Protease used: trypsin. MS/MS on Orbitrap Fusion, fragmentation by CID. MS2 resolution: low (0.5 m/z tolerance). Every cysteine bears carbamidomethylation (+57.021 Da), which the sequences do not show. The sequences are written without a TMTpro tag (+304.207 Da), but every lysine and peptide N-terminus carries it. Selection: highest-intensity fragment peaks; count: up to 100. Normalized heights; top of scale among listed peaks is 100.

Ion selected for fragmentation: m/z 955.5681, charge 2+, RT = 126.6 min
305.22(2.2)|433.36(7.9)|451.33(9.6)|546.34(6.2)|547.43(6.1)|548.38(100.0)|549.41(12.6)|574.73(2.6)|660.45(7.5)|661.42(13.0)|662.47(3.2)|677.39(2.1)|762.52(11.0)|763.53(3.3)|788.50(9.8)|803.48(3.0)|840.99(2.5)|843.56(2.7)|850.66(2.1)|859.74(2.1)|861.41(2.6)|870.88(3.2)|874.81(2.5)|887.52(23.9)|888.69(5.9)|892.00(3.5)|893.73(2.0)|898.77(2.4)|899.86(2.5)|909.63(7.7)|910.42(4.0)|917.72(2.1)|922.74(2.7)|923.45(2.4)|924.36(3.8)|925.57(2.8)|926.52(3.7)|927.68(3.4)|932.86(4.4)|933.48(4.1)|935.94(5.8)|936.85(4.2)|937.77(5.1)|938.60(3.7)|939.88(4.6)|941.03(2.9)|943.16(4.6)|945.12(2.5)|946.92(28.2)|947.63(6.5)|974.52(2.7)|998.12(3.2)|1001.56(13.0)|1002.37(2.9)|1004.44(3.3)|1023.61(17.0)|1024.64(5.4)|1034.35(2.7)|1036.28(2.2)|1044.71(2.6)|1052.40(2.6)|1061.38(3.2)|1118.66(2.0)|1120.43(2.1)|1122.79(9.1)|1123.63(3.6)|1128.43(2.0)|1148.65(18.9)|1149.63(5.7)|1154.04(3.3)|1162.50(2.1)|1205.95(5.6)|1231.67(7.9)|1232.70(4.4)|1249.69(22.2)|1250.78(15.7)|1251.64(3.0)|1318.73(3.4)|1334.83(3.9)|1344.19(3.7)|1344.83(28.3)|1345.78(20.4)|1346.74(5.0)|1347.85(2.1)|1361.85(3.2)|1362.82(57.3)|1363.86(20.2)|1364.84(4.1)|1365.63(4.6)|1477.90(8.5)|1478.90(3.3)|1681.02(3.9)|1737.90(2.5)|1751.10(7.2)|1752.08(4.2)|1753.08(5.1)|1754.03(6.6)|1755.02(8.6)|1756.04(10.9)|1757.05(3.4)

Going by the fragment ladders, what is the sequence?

The precursor at m/z 955.5681, charge 2+, has a neutral mass of 1909.122 Da.

From a start of water plus a proton (19.018), the y ions read from the C-terminal end:
y1 451.33: +432.31 = K(+304.21)
y2 548.38: +97.05 = P
y3 661.42: +113.04 = L/I
y4 762.52: +101.10 = T
y5 909.63: +147.11 = F
y6 1023.61: +113.98 = N
y7 1122.79: +99.18 = V
y8 1250.78: +127.99 = Q
y10 1477.90: +227.12 = a gap consistent with A + R, or L/I + N, or Q + V
Remainder from the last y ion to MH+: 432.23 = Q with the terminal +304.21

b series | from N-terminus | start H+ (1.007):
b2 546.34: +545.33 = a gap consistent with L/I + Q, after taking off the terminal +304.21
b3 660.45: +114.11 = N
b4 788.50: +128.05 = Q
b5 887.52: +99.02 = V
b6 1001.56: +114.04 = N
b7 1148.65: +147.09 = F
b8 1249.69: +101.04 = T
b9 1362.82: +113.13 = L/I
Difference between MH+ less water and the last b ion: 529.30 = a gap consistent with K(+304.21) + P

Between the cleavages of b 546.34 and y 1477.90, by the precursor mass: 113.10 = L/I

The assignment is QLNQVNFTLPK, and calculation gives its mass as 1909.128 Da. The steps do not tell L from I, so the letters chosen there are not shown by the ladders.

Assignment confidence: secure, 99%
Fragment matches:
mz,ion
451.33,y1
546.34,b2
548.38,y2
549.41,y2 iso1
660.45,b3
661.42,y3
662.47,y3 iso1
762.52,y4
763.53,y4 iso1
788.50,b4
887.52,b5
888.69,b5 iso1
909.63,y5
946.92,precursor-H2O^2
1001.56,b6
1002.37,b6 iso1
1023.61,y6
1024.64,y6 iso1
1122.79,y7
1123.63,y7 iso1
1148.65,b7
1149.63,b7 iso1
1231.67,b8-H2O
1249.69,b8
1250.78,y8
1251.64,y8 iso1
1334.83,a9
1344.83,b9-H2O
1362.82,b9
1363.86,b9 iso1
1477.90,y10
1478.90,y10 iso1